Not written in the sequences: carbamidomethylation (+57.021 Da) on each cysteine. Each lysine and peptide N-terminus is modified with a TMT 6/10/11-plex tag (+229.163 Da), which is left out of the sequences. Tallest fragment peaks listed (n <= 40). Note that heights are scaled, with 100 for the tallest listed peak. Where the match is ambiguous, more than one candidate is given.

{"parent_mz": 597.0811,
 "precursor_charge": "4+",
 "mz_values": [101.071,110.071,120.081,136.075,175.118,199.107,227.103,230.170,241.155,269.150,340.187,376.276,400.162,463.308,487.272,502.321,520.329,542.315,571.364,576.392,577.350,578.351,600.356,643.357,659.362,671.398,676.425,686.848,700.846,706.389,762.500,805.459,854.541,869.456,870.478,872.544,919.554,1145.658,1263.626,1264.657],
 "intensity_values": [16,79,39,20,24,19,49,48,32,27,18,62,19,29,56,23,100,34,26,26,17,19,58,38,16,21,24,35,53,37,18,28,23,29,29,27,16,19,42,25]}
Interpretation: EQLAQAMFDHIPVGVGSK
Certainty: secure, 99%
Not ruled out: none
Modified residues: only the fixed ones; Molecular formula: C101[13C]8H175N25[15N]2O30S; Monoisotopic mass: 2384.2928 Da; Explained intensity: 53%; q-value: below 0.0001; Organism: Rattus norvegicus; Observed mass: 2384.295 Da
Fragment ions: y3+ 520.329, imm(H) 110.071, y1+ 376.276, b3+ 600.356, b2+ 487.272, b10++ 700.846, whole tag 230.170, b9+ 1263.626, imm(F) 120.081, y2+ 463.308, y7+ 872.544, y5+ 676.425, y3-H2O+ 502.321, b4+ 671.398, int(FDH) 400.162, imm(Q) 101.071

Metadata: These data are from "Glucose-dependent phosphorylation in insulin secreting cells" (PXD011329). Sample: Rattus norvegicus. Conditions of this sample: strain: INS-1E; material: cell lysate; medium: Krebs-Ringer bicarbonate HEPES buffer; multiplexed conditions: high glucose 16.7 mM and low glucose 2.5 mM at 5, 30 and 60 min. Enzymatic digestion was performed using trypsin. Instrument for these spectra: LTQ Orbitrap Elite.